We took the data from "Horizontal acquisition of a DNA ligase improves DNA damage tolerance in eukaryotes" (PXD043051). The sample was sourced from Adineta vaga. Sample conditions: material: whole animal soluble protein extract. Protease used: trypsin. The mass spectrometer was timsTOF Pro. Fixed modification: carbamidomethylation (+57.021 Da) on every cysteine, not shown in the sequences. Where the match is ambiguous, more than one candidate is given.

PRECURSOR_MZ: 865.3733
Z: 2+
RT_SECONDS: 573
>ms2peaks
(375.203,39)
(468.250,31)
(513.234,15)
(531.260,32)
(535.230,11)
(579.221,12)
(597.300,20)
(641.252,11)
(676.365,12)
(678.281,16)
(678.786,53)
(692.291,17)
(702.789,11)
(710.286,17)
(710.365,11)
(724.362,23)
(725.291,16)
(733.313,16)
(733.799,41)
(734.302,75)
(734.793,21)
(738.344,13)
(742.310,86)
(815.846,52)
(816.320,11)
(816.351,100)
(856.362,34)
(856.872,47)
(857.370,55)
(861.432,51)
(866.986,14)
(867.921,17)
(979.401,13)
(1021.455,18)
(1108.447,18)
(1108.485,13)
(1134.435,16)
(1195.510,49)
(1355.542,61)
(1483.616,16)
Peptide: VFQCSSCHQQGTYK
Conf.: confident
PTMs: only the fixed ones; Formula: C72H108N22O24S2; Calculated mass: 1728.7348 Da; Precursor mass error: -1.6 ppm; Explained intensity: 65%; Backbone bonds with an ion: 10 of 13
Annotated peaks: b3 = 375.203 | y4 = 468.250 | b4 = 535.230 | y11^2 = 678.281 | y6 = 724.362 | y12-H2O^2 = 733.313 | y12-NH3^2 = 733.799 | y12^2 = 742.310 | y13^2 = 815.846 | y13^2+i = 816.351 | prec-H2O^2 = 856.362 | prec-NH3^2 = 856.872 | prec-NH3^2+i = 857.370 | y7 = 861.432 | y8 = 1021.455 | y9 = 1108.485 | b9 = 1134.435 | y10 = 1195.510 | y11 = 1355.542 | y12 = 1483.616